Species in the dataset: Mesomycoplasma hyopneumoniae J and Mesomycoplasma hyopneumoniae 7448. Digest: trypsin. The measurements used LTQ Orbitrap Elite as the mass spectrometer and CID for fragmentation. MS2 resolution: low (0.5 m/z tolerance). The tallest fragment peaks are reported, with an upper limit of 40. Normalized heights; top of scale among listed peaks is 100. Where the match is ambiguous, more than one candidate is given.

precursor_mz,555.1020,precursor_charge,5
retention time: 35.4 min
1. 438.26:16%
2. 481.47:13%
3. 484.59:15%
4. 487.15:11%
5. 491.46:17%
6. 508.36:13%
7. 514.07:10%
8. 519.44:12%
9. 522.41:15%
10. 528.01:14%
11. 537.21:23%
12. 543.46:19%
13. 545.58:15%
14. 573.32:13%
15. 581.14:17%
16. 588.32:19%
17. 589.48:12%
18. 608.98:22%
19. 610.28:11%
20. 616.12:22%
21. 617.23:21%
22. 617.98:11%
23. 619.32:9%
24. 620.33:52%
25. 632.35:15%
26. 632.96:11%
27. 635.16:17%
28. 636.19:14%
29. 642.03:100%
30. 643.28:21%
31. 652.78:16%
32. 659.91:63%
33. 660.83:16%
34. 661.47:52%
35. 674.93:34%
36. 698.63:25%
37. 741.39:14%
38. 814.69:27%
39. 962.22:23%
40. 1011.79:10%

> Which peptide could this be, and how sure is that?
MYKFKFADIGEGLHEGVVAQIYKK
Confidence: very high, 99%

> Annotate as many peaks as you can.
642.03 → b17+++
661.47 → y5-H2O+
674.93 → b18+++
814.69 → y15++
962.22 → b17++
438.26 → y3+
1011.79 → b18++